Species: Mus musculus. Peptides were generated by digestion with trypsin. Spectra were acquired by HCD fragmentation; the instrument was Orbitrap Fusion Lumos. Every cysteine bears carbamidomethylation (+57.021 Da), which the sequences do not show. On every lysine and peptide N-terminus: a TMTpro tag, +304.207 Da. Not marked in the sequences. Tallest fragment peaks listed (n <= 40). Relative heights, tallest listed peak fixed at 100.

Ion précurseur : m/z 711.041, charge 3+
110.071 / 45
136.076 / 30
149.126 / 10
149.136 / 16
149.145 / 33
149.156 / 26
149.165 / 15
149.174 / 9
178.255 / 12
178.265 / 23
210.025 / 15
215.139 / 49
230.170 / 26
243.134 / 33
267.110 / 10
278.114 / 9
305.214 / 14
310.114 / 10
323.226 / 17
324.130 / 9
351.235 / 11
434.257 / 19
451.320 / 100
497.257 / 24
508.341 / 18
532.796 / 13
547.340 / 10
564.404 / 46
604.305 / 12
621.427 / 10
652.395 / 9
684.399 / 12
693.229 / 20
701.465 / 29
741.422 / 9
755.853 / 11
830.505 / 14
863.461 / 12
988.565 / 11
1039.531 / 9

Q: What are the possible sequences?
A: EIHGHDVDGMDLGK
Certainty: 99%
Alternatives: none

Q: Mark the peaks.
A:
m/z 110.071: imm(H)
m/z 305.214: intact tag
m/z 310.114: internal GHD
m/z 434.257: b1
m/z 451.320: y1
m/z 497.257: b6^2
m/z 508.341: y2
m/z 547.340: b2
m/z 604.305: b8^2
m/z 621.427: y3
m/z 684.399: b3
m/z 741.422: b4
m/z 755.853: b11^2
m/z 1039.531: y7